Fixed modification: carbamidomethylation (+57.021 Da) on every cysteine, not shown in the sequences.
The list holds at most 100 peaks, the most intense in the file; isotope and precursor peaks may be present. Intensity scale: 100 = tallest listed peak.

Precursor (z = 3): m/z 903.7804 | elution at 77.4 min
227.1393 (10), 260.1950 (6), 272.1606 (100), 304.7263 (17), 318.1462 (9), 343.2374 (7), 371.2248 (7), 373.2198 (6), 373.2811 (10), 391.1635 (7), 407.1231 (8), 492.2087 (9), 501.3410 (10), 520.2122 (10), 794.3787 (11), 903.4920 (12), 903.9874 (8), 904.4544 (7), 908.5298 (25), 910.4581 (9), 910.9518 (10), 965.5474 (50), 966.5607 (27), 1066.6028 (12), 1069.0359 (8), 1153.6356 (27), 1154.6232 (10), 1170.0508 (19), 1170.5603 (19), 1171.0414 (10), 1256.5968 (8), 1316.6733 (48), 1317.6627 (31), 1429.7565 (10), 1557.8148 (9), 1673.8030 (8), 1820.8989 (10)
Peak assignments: 260.1950 = y2 +LK, 373.2811 = y3 +L, 501.3410 = y4 +Q, 908.5298 = y9, 965.5474 = y10 +G, 1066.6028 = y11 +T, 1153.6356 = y12 +S, 1316.6733 = y13 +M(diox), 1429.7565 = y14 +I, 1557.8148 = y15 +Q, 910.4581 = y17 2+ +FD, 1069.0359 = y20 2+ +M(ox)GI, 1170.0508 = y22 2+ +SD, 272.1606 = b3 +TGL, 371.2248 = b4 +V, 343.2374 = a4, 318.1462 = int. M(ox)GI, 391.1635 = int. FDQ, 407.1231 = int. SDM(ox)G, 520.2122 = int. DQIM(diox), 910.9518 = y17 2+ iso1, 1170.5603 = y22 2+ iso1
Ranked matches:
- TGLVSDM(ox)GIFDQIM(diox)STGGGGHVQLLK 0.85
- anything else 0.15
Calculated mass: 2708.3150 Da; Intensity explained: 70%; Organism: Homo sapiens

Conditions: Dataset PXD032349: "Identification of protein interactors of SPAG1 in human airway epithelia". Derived from Homo sapiens. Enzyme: trypsin. Instrument used: Q Exactive HF. Fragmentation used: HCD.